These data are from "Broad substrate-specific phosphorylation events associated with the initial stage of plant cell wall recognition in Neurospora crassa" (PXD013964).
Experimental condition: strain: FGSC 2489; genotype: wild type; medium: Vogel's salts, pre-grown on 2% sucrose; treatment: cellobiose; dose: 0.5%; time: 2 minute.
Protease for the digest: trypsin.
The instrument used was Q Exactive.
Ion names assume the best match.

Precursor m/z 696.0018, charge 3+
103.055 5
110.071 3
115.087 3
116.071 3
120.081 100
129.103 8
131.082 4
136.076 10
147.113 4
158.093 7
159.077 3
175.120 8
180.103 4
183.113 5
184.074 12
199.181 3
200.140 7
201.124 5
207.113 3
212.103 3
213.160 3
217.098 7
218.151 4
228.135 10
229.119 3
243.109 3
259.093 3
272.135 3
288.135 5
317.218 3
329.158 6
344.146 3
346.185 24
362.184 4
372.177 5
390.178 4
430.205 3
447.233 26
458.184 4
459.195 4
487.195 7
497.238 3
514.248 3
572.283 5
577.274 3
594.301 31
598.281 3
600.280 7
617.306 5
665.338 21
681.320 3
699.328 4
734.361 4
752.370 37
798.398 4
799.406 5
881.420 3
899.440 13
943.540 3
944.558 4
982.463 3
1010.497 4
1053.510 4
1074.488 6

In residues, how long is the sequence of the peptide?
Its length is 21 residues.

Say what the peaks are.
175.120 (y1+ +R) | 346.185 (y4+ +GGG) | 447.233 (y5+ +T) | 594.301 (y6+ +F) | 665.338 (y7+ +A) | 752.370 (y8+ +S) | 899.440 (y9+ +F) | 390.178 (b5+) | 617.306 (b7+ +NI) | 1074.488 (b11+) | 158.093 (y1-NH3+) | 272.135 (y3-NH3+) | 329.158 (y4-NH3+) | 430.205 (y5-NH3+) | 577.274 (y6-NH3+) | 734.361 (y8-H2O+) | 487.195 (b6-NH3+) | 600.280 (b7-NH3+) | 362.184 (a5+) | 131.082 (SA-CO internal) | 159.077 (SA internal) | 200.140 (NI-CO internal) | 201.124 (LD-CO internal) | 228.135 (NI internal) | 229.119 (LD internal) | 243.109 (GAN internal) | 344.146 (LDD internal) | 120.081 (immonium F)

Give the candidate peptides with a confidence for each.
GGFGANINLDDLFSAFTGGGR
Confidence in the match: 0.99

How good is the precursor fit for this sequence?
Calculated m/z: 696.0045; error: -3.8 ppm.

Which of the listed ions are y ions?
y1, y4, y5, y6, y7, y8 and y9.

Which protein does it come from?
DnaJ homolog 1, mitochondrial (NCU05196, V5IP41), residues 174 to 194.